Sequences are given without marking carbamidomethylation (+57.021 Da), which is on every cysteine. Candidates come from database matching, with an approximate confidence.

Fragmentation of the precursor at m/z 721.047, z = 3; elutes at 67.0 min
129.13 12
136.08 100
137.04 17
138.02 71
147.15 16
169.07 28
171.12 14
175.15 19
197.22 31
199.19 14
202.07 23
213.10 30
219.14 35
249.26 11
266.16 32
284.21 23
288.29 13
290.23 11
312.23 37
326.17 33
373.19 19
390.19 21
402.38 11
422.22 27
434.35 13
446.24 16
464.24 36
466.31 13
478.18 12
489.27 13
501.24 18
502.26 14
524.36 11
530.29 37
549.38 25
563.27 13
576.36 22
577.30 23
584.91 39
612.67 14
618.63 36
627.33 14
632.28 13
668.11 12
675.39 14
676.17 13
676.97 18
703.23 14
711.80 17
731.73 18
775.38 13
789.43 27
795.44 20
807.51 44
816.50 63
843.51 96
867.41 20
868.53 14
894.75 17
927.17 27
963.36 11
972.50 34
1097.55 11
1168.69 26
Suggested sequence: AM[Oxidation]PDVPPAPTPVEPAVSVATAK [99%]
Calculated monoisotopic mass: 2160.1137 Da; Intensity explained: 31%; Cleavages seen: 11 of 21; Peptide ends: one end was not made by the enzyme; Residues the ladder does not order: A1-M2, P3-V5, P7-A8, P9-T10, P11-E13, P14-A15, A19-A21
Fragment ions:
129.13 12 y(1)-H2O
136.08 100 n/a
137.04 17 n/a
138.02 71 n/a
147.15 16 y(1)
169.07 28 n/a
171.12 14 n/a
175.15 19 n/a
197.22 31 n/a
199.19 14 n/a
202.07 23 n/a
213.10 30 n/a
219.14 35 b(2)
249.26 11 n/a
266.16 32 n/a
284.21 23 n/a
288.29 13 n/a
290.23 11 n/a
312.23 37 n/a
326.17 33 n/a
373.19 19 y(4)-NH3
390.19 21 y(4)
402.38 11 n/a
422.22 27 n/a
434.35 13 n/a
446.24 16 n/a
464.24 36 n/a
466.31 13 n/a
478.18 12 n/a
489.27 13 y(5)
501.24 18 n/a
502.26 14 n/a
524.36 11 n/a
530.29 37 b(5)
549.38 25 n/a
563.27 13 n/a
576.36 22 y(6)
577.30 23 n/a
584.91 39 y(12)²⁺
612.67 14 n/a
618.63 36 n/a
627.33 14 b(6)
632.28 13 n/a
668.11 12 n/a
675.39 14 y(7)
676.17 13 n/a
676.97 18 n/a
703.23 14 n/a
711.80 17 n/a
731.73 18 n/a
775.38 13 n/a
789.43 27 n/a
795.44 20 b(8)
807.51 44 n/a
816.50 63 y(17)²⁺
843.51 96 y(9)
867.41 20 n/a
868.53 14 n/a
894.75 17 n/a
927.17 27 n/a
963.36 11 n/a
972.50 34 y(10) or b(20)²⁺
1097.55 11 n/a
1168.69 26 y(12)

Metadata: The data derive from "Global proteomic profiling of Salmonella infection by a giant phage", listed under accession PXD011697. Sample species: Salmonella phage SPN3US. Sample details: material: cells; medium: M9CA medium with glucose. Enzyme: trypsin. The peptides were measured on Orbitrap Fusion Lumos. Fragment masses are of low resolution, good to about 0.5 m/z.